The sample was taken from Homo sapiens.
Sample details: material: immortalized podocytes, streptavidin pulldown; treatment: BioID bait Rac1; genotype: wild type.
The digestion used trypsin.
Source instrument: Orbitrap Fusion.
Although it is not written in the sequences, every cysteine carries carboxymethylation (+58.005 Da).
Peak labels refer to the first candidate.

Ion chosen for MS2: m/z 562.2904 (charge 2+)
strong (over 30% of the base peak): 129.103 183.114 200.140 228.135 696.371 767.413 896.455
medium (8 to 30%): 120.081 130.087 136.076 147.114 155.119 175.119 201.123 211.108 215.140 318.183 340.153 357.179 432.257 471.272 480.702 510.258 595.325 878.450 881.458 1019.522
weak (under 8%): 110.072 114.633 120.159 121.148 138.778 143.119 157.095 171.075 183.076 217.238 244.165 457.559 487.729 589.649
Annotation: 175.119 is y1 +R; 432.257 is y4 +GTV; 595.325 is y5 +Y; 696.371 is y6 +T; 767.413 is y7 +A; 896.455 is y8 +E; 228.135 is b2 +NL; 357.179 is b3 +E; 878.450 is y8-H2O; 211.108 is b2-NH3; 340.153 is b3-NH3; 200.140 is a2; 183.114 is internal-TV-H2O; 201.123 is internal-TV; 136.076 is imm. Y
Assignment: NLEATYGTVR, 99%
Formula: C48H78N14O17; Precursor error: -0.6 ppm; Explained intensity: 66%; Bond coverage: 6 of 9; Measured neutral mass: 1122.566 Da